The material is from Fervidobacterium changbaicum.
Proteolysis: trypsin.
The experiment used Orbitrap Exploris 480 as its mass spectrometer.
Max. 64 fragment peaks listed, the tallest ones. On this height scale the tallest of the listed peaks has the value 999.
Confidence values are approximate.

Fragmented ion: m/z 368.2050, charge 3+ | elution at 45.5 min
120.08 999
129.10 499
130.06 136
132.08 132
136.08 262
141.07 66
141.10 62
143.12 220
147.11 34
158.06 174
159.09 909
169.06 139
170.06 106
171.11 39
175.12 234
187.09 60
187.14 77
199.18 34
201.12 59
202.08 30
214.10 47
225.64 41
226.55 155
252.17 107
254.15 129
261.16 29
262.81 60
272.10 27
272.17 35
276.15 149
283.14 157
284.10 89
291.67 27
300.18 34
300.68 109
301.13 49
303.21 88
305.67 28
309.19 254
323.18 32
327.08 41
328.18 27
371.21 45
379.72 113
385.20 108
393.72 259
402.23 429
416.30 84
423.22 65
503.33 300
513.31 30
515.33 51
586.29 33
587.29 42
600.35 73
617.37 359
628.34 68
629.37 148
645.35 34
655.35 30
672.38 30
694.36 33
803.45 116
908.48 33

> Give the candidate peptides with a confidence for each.
EGIWNSLKR, 0.99

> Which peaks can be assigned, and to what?
y1 (175.12), y2 (303.21), y3 (416.30), y4 (503.33), y4²⁺ (252.17), y5 (617.37), y5²⁺ (309.19), y6 (803.45), y6²⁺ (402.23), y5-NH3 (600.35), y5-H2O²⁺ (300.18), y5-NH3²⁺ (300.68), y6-NH3²⁺ (393.72), b2-H2O (169.06), internal GI-CO (143.12), internal GI (171.11), internal SL (201.12), internal NS (202.08), internal WN (301.13), Imm-W (159.09)

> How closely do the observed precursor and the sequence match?
The expected m/z is 368.2050, making the error +0.1 ppm.